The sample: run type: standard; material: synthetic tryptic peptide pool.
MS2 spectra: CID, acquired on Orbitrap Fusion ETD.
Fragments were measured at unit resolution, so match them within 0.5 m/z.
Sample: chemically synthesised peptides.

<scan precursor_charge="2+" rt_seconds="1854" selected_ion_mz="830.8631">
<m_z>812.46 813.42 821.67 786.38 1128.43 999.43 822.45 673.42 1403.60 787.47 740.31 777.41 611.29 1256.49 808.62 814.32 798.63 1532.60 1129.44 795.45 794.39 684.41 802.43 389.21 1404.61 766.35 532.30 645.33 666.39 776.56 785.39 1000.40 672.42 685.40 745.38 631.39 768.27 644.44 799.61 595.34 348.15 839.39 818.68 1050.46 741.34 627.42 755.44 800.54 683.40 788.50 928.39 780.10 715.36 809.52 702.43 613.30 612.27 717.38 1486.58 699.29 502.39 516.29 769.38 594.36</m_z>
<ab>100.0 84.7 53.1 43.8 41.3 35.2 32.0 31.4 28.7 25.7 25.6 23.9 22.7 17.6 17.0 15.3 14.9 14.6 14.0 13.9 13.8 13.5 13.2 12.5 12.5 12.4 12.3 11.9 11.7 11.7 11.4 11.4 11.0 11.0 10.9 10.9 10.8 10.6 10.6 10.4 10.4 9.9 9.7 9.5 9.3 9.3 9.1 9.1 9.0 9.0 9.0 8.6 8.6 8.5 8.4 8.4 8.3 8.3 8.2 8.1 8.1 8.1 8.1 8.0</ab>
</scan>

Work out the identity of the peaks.
611.29 y4+; 740.31 y5+ +E; 839.39 y6+ +V; 999.43 y7+ +C[Carbamidomethyl]; 1128.43 y8+ +E; 1256.49 y9+ +Q; 1403.60 y10+ +F; 702.43 y10++; 1532.60 y11+ +E; 1050.46 b8+; 1486.58 b11+ +C[Carbamidomethyl]FE; 516.29 b4-NH3+; 645.33 b5-NH3+; 794.39 a6+; 821.67 prec-H2O++; 612.27 y4+ M+1; 741.34 y5+ M+1; 1000.40 y7+ M+1; 1129.44 y8+ M+1; 1404.61 y10+ M+1

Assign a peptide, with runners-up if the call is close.
1. KEFQEC[Carbamidomethyl]VEC[Carbamidomethyl]FER, 99%

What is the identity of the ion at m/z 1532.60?
The ion y11+ accounts for m/z 1532.60: the last 11 residues (EFQECVECFER), charge 1+.

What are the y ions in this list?
y4, y5, y6, y7, y8, y9, y10 and y11.

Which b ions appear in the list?
b8 and b11.